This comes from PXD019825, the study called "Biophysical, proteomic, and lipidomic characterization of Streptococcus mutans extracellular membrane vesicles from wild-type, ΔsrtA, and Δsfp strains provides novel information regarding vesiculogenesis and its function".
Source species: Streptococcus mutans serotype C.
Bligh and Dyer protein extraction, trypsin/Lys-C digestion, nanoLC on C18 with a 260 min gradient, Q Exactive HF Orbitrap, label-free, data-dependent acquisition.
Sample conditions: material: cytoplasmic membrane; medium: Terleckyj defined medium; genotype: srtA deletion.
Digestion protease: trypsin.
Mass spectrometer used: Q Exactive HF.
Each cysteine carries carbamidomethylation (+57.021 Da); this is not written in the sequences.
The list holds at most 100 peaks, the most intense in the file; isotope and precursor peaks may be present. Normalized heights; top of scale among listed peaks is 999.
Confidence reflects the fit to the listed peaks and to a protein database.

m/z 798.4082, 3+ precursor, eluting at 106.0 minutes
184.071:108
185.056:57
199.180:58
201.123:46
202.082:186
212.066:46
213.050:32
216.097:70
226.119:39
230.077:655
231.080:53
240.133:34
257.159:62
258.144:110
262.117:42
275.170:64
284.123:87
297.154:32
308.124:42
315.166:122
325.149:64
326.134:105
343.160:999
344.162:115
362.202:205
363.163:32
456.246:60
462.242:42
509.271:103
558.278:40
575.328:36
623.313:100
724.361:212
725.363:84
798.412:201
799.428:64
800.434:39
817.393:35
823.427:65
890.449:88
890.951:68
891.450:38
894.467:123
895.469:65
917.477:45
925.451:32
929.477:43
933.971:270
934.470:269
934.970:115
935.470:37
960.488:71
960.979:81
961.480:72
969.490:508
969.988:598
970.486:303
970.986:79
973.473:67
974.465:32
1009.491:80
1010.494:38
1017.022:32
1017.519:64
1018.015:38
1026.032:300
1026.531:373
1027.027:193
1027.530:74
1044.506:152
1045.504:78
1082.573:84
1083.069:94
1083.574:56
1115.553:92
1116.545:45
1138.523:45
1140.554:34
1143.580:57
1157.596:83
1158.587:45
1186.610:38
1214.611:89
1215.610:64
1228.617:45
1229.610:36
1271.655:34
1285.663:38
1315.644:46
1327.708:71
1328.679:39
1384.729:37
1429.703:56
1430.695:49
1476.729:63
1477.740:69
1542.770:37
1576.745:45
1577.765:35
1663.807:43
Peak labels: 275.170 y_2 +QK; 362.202 y_3 +S; 509.271 y_4 +F; 623.313 y_5 +N; 724.361 y_6 +T; 823.427 y_7 +V; 894.467 y_8 +A; 1009.491 y_9 +D; 1138.523 y_10 +E; 1476.729 y_13 +PQI; 890.449 y_15++ +FR; 933.971 y_16++ +S; 969.490 y_17++ +A; 1026.032 y_18++ +L; 1082.573 y_19++ +L; 230.077 b_2 +ND; 343.160 b_3 +L; 456.246 b_4 +L; 917.477 b_8; 1384.729 b_12; 257.159 y_2-H2O; 258.144 y_2-NH3; 925.451 y_16-NH3++; 960.488 y_17-H2O++; 1017.022 y_18-H2O++; 1017.519 y_18-NH3++; 212.066 b_2-H2O; 213.050 b_2-NH3; 325.149 b_3-H2O; 326.134 b_3-NH3; 1115.553 b_20-NH3++; 202.082 a_2; 315.166 a_3; 201.123 internal-VT; 216.097 internal-TN; 226.119 internal-PQ; 262.117 internal-NF; 363.163 internal-TNF; 462.242 internal-ASFR; 231.080 b_2 iso1; 344.162 b_3 iso1; 725.363 y_6 iso1; 890.951 y_15++ iso1; 891.450 y_15++ iso2; 895.469 y_8 iso1; 934.470 y_16++ iso1; 934.970 y_16++ iso2; 935.470 y_16++ iso3; 969.988 y_17++ iso1; 970.486 y_17++ iso2; 970.986 y_17++ iso3; 1010.494 y_9 iso1; 1018.015 y_18-NH3++ iso1; 1026.531 y_18++ iso1; 1027.027 y_18++ iso2; 1027.530 y_18++ iso3; 1083.069 y_19++ iso1; 1083.574 y_19++ iso2; 1477.740 y_13 iso1
Best hit: NDLLASFRPQIEDAVTNFSQK, very strong, 99%
PTMs: none
Formula: C105H165N29O35
Mass error: +0.2 ppm
Bond coverage: 15 of 20
Species: Streptococcus mutans
Neutral mass: 2392.203 Da